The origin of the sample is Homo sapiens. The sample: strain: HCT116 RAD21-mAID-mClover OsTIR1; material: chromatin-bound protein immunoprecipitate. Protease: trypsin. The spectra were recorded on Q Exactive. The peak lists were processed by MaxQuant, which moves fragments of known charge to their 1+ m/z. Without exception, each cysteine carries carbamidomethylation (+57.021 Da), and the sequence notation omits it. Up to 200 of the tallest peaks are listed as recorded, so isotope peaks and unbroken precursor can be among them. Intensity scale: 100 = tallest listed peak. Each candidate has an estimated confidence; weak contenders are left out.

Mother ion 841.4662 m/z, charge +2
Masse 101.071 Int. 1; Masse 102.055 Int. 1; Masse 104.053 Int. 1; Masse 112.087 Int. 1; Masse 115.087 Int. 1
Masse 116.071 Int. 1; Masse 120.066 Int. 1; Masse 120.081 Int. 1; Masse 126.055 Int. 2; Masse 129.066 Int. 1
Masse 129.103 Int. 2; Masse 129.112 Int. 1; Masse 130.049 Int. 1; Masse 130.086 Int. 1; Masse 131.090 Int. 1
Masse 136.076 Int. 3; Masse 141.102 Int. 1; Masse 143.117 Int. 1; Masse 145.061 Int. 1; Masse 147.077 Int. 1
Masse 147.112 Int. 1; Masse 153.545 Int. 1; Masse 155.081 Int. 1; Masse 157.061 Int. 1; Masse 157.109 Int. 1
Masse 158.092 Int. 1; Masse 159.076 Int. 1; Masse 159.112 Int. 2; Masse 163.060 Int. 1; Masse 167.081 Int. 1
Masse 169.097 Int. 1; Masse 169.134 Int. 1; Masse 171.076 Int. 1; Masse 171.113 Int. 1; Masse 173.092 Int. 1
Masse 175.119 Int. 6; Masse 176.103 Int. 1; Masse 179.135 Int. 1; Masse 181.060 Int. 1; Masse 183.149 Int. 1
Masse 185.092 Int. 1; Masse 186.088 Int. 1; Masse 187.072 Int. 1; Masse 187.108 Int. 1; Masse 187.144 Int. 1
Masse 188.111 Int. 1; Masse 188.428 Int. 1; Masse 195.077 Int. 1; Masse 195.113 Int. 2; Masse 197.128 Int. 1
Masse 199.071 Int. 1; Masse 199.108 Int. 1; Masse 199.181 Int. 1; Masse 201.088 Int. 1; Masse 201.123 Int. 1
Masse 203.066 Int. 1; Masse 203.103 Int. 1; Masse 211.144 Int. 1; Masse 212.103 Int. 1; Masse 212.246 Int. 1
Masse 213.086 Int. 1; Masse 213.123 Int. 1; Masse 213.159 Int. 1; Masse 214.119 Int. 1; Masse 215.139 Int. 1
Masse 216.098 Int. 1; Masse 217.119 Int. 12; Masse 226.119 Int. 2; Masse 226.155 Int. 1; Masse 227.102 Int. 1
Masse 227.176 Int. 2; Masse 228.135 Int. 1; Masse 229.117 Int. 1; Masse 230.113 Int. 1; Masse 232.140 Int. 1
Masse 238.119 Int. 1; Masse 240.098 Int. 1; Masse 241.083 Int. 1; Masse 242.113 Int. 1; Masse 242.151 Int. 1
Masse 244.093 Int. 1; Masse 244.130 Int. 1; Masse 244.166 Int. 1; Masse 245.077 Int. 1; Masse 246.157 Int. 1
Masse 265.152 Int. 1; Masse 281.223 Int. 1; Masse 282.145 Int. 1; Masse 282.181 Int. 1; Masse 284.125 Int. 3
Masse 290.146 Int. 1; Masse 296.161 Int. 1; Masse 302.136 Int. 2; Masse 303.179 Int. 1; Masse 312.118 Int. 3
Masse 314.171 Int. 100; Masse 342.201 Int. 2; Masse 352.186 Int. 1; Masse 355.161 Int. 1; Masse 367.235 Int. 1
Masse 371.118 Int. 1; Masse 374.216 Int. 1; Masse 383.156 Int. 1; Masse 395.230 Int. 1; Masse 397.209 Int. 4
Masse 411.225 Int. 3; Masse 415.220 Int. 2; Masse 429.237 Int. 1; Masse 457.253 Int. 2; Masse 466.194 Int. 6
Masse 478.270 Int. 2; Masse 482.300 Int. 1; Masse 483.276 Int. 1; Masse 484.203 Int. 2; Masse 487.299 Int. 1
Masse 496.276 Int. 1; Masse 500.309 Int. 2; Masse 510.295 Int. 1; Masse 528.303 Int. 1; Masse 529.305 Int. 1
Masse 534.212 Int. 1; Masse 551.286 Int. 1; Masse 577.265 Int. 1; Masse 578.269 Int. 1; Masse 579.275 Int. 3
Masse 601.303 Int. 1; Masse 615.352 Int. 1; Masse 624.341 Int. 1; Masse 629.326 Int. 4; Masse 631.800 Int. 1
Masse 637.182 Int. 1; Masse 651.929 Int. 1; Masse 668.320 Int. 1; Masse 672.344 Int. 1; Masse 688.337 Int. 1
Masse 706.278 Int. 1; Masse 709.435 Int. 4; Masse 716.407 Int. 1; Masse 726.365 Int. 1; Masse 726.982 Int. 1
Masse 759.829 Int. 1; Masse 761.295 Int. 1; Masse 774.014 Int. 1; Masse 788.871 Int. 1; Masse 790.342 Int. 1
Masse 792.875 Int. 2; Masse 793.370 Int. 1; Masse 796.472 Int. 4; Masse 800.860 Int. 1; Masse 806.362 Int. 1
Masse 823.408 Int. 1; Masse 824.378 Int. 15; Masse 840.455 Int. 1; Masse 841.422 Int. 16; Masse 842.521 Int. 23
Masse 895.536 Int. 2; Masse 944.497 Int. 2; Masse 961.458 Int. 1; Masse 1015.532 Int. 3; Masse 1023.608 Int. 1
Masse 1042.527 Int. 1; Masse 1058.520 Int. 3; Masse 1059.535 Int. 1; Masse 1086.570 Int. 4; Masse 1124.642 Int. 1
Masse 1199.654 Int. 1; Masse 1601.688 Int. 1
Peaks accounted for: [(175.119, "y1"), (232.140, "y2"), (303.179, "y3"), (709.435, "y7"), (796.472, "y8"), (895.536, "y9"), (1023.608, "y10"), (1124.642, "y11"), (171.113, "b2"), (157.109, "y1-H2O"), (158.092, "y1-NH3"), (143.117, "a2"), (244.166, "a3"), (101.071, "immonium Q"), (112.087, "immonium R-NH3")]
Sequences that fit:
1. AVTGQTTQVSPPVIAGR, 0.90
Modified residues: none | Monoisotopic mass: 1680.9159 Da | Matched intensity: 7% | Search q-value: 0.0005 | Organism: Homo sapiens | Order taken from the database: A1-V2, T3-T6, P11-I14